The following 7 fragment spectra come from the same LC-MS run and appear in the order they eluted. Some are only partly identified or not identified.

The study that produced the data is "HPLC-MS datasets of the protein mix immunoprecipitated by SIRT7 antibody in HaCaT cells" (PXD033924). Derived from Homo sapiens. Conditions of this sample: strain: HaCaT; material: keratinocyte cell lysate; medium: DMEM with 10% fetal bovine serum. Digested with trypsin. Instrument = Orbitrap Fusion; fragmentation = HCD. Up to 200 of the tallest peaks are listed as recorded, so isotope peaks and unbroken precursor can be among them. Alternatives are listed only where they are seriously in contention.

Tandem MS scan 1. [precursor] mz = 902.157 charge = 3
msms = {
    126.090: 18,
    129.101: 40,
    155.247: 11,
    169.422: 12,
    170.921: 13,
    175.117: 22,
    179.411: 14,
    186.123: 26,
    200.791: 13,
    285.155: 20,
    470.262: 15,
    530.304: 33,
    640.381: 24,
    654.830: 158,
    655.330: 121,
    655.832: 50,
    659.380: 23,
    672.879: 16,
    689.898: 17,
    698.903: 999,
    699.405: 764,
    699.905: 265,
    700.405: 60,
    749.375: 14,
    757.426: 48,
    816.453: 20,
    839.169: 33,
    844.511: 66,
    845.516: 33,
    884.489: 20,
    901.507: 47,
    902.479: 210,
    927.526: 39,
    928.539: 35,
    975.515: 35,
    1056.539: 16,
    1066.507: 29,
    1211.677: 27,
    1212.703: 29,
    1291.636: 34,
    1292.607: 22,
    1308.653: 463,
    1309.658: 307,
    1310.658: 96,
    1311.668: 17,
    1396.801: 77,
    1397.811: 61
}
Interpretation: IINDLLARSIGMVEVNTVDKYQGR [very low]
Precursor neutral mass: 2703.449 Da
Peak identities:
y1 175.117
y11++ 654.830
y11++ 13C 655.330
y11++ 13C2 655.832
b13-H2O++ 689.898
b13++ 698.903
b13++ 13C 699.405
b13++ 13C2 699.905
b13++ 13C3 700.405
y11-NH3 1291.636
y11 1308.653
y11 13C 1309.658
y11 13C2 1310.658
y11 13C3 1311.668
b13 1396.801
b13 13C 1397.811

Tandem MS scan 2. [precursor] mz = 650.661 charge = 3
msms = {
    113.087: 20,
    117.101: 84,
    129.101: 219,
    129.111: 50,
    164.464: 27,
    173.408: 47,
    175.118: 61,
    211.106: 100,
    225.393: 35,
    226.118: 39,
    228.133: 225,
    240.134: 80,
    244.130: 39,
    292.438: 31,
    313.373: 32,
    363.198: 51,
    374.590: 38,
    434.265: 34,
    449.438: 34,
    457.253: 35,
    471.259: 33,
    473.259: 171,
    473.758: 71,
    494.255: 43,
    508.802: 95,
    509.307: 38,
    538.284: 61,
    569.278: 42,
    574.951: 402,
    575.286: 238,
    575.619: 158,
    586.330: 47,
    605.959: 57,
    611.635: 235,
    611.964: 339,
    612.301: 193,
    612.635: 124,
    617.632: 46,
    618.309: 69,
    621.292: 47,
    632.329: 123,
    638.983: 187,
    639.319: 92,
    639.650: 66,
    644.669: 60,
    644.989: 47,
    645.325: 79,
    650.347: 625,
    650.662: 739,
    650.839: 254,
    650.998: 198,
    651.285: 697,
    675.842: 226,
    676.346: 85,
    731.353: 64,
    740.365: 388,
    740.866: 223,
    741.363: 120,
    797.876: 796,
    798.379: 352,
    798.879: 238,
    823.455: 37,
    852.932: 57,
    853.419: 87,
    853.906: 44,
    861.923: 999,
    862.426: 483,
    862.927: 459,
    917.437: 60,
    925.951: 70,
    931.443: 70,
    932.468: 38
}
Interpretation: VQKDESSTGSLAMSTRPR [high]
Calculated monoisotopic mass: 1948.9636 Da
Bonds covered: 8 of 17
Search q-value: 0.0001
Precursor neutral mass: 1948.961 Da
Residues whose order the peaks leave open: S7-T8, G9-P17
Peak identities:
y1 175.118
b2-NH3 211.106
b2 228.133
internal KD 244.130
y8-H2O++ 457.253
b4 471.259
y10++ 538.284
y16+++ 574.951
y16+++ 13C 575.286
y16+++ 13C2 575.619
y12++ 632.329
prec-NH3+++ 644.989
prec-NH3+++ 13C 645.325
prec+++ 650.662
prec+++ 13C 650.998
y13++ 675.842
y13++ 13C 676.346
y14-H2O++ 731.353
y14++ 740.365
y14++ 13C 740.866
y14++ 13C2 741.363
y15++ 797.876
y15++ 13C 798.379
y15++ 13C2 798.879
y16-NH3++ 853.419
y16++ 861.923
y16++ 13C 862.426
y16++ 13C2 862.927
y17-NH3++ 917.437
y17++ 925.951

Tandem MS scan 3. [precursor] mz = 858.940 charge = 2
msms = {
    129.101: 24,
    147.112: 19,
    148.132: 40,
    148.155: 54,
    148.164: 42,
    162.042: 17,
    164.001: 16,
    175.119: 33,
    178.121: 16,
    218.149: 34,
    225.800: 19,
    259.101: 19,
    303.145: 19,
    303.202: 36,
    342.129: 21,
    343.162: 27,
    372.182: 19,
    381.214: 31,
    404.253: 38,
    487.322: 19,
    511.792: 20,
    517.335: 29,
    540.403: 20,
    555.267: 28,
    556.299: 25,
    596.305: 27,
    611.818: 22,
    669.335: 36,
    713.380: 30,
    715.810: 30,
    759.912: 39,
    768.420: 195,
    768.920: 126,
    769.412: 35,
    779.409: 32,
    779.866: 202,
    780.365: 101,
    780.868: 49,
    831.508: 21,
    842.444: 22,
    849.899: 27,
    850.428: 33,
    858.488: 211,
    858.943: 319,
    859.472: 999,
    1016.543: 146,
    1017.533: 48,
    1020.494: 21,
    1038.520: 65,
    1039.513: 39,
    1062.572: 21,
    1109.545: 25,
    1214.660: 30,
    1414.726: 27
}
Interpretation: C[+71.0371]KAEHDQLLLNYAK [high]
Precursor neutral mass: 1715.865 Da
Peak identities:
y1-H2O 129.101
y1 147.112
y2 218.149
b2 303.145
y3 381.214
b9++ 555.267
b10++ 611.818
prec-NH3++ 850.428
prec++ 858.943
b9 1109.545
y10 1214.660
y12 1414.726

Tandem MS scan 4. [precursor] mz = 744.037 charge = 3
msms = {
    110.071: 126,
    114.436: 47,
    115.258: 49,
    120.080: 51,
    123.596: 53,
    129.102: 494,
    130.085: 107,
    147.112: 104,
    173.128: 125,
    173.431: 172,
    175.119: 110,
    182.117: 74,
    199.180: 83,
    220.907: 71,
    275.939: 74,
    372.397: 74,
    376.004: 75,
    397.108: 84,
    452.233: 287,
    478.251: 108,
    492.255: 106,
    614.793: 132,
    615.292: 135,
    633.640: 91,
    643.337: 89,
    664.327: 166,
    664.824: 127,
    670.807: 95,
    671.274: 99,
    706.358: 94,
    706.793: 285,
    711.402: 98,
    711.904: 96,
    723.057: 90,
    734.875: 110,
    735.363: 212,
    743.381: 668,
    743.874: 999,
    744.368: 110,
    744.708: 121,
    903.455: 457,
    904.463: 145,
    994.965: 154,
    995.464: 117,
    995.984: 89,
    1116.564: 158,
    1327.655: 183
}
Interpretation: LKEEFQHAMGGVPAWAETTK [high]
Calculated monoisotopic mass: 2229.0888 Da
Bonds covered: 8 of 19
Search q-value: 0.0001
Precursor neutral mass: 2229.089 Da
Residues whose order the peaks leave open: L1-K2, E3-A8, P13-A14, W15-A16, E17-T19
Peak identities:
immonium H 110.071
immonium F 120.080
y1-H2O 129.102
y1-NH3 130.085
y1 147.112
y8++ 452.233
y4 478.251
b8++ 492.255
b11++ 614.793
b11++ 13C 615.292
b12++ 664.327
b12++ 13C 664.824
y6 735.363
y8 903.455
y8 13C 904.463
y18++ 994.965
y18++ 13C 995.464
y11 1116.564
b12 1327.655

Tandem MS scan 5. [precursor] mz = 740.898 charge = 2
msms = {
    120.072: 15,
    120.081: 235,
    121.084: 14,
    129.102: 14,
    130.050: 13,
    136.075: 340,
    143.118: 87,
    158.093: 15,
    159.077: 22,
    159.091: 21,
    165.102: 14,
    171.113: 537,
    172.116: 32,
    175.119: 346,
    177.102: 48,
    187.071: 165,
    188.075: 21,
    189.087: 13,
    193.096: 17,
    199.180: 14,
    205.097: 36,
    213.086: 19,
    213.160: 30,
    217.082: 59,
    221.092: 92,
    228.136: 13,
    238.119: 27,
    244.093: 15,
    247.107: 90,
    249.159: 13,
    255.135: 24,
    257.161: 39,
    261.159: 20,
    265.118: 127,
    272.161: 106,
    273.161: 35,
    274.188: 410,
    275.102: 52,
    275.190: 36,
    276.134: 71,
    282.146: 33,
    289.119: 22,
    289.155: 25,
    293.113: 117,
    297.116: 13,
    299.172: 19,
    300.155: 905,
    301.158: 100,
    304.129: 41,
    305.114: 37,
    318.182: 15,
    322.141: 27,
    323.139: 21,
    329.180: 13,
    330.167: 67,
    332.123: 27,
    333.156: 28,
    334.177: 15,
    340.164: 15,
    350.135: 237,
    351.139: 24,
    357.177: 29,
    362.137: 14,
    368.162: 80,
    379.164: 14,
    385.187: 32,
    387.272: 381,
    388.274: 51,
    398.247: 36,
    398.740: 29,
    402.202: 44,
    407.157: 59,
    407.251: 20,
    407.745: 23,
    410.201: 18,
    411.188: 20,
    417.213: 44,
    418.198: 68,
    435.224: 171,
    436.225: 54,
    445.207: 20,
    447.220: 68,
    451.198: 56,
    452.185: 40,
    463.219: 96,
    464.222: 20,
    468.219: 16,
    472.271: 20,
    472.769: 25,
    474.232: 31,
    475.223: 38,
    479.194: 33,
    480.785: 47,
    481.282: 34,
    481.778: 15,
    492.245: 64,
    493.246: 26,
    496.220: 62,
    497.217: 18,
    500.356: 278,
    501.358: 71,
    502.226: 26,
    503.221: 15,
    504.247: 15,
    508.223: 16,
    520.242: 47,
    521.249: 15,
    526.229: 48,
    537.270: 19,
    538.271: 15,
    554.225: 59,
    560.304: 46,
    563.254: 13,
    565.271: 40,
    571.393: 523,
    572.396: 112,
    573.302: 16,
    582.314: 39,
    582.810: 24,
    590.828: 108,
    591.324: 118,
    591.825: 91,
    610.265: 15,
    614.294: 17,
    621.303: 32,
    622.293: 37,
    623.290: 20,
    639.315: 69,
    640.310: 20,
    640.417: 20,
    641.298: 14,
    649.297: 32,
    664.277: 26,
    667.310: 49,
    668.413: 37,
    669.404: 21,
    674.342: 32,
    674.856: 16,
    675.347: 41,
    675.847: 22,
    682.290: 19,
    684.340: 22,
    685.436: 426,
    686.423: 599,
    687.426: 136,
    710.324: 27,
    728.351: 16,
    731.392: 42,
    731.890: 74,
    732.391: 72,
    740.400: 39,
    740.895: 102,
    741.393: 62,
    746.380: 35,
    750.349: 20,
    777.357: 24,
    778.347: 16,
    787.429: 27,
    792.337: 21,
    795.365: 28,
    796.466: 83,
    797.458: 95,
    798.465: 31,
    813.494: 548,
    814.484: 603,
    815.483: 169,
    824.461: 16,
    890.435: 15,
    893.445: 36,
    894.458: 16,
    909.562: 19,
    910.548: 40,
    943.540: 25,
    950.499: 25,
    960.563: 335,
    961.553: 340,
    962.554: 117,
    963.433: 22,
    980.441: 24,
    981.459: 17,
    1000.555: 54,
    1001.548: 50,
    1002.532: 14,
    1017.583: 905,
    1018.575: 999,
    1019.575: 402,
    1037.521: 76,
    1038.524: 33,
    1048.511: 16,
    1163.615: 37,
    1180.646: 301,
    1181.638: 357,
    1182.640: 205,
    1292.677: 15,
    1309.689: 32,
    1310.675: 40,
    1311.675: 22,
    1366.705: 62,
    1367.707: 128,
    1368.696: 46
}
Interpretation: LGEYGFQNALIVR as its M+1 isotope [high]
Calculated monoisotopic mass: 1478.7882 Da
Bonds covered: 12 of 12
Precursor neutral mass: 1479.781 Da (M+1 peak)
Residues whose order the peaks leave open: none
Peak identities:
immonium F 120.081
immonium F 13C 121.084
immonium Y 136.075
a2 143.118
y1-NH3 158.093
internal GE-CO 159.077
b2 171.113
b2 13C 172.116
y1 175.119
internal GF-CO 177.102
internal GE 187.071
internal GE 13C 188.075
internal YG-CO 193.096
internal GF 205.097
internal IV 213.160
internal YG 221.092
y2-NH3 257.161
internal EY-CO 265.118
a3 272.161
a3 13C 273.161
y2 274.188
internal EY-H2O 275.102
y2 13C 275.190
internal FQ 276.134
b3-H2O 282.146
internal EY 293.113
internal NAL 299.172
b3 300.155
b3 13C 301.158
internal GEY-H2O 332.123
internal GFQ 333.156
internal GEY 350.135
internal GEY 13C 351.139
internal YGF 368.162
y3 387.272
y3 13C 388.274
y7-NH3++ 398.740
internal GEYG 407.157
y7++ 407.251
a4 435.224
a4 13C 436.225
b4-H2O 445.207
b4 463.219
b4 13C 464.222
y8-NH3++ 472.271
y8-NH3++ 13C 472.769
y8++ 480.785
y8++ 13C 481.282
a5 492.245
a5 13C 493.246
internal YGFQ 496.220
y4 500.356
y4 13C 501.358
b5-H2O 502.226
b5 520.242
b5 13C 521.249
y5 571.393
y5 13C 572.396
y10-NH3++ 582.314
y10-NH3++ 13C 582.810
y10++ 590.828
a6 639.315
b6-H2O 649.297
b6 667.310
y6-NH3 668.413
y12-H2O++ 674.856
y12-NH3++ 675.347
y12-NH3++ 13C 675.847
y6 685.436
prec-H2O++ 731.392
prec-NH3++ 731.890
prec-NH3++ 13C 732.391
prec++ 740.400
b7-H2O 777.357
b7-NH3 778.347
b7 795.365
y7-NH3 796.466
y7 813.494
y8-NH3 943.540
y8 960.563
b9 980.441
y9-NH3 1000.555
y9 1017.583
y10-NH3 1163.615
y10 1180.646
y11 1309.689
y12 1366.705
y12 13C 1367.707
Probable second peptide in the scan: VAEGQHKEAKLDR [z=2] - b4 357.177, b6 622.293, y10 1181.638, y11 1310.675

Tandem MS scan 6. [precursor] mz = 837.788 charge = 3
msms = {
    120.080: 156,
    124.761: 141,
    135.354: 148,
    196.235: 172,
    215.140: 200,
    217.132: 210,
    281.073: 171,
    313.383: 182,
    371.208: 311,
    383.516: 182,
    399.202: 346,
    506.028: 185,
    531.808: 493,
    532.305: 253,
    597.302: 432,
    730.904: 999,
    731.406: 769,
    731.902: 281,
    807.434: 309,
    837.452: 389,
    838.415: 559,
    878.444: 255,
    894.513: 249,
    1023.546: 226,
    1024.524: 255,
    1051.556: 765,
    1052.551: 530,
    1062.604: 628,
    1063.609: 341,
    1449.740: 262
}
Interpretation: RPEVDPLPFPGPFPAGPLAVAGGPR [low]
Precursor neutral mass: 2510.342 Da
Peak identities:
immonium F 120.080
internal PFPG 399.202
y12++ 531.808
y12++ 13C 532.305
b5 597.302
y16++ 730.904
y16++ 13C 731.406
y16++ 13C2 731.902
b7 807.434
y10 894.513
b9 1051.556
b9 13C 1052.551
y12 1062.604
y12 13C 1063.609
b13 1449.740

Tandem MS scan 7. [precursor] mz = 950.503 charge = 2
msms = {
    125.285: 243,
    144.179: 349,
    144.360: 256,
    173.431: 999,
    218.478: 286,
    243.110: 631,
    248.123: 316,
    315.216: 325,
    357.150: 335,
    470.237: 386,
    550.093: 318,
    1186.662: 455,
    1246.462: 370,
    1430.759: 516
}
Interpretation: NQNLMLELETVQQALR [high]
Calculated monoisotopic mass: 1898.9884 Da
Bonds covered: 4 of 15
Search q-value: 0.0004
Precursor neutral mass: 1898.991 Da
Residues whose order the peaks leave open: N1-Q2, M5-L6, E7-R16
Peak identities:
b2 243.110
b3 357.150
b4 470.237
y10 1186.662
y12 1430.759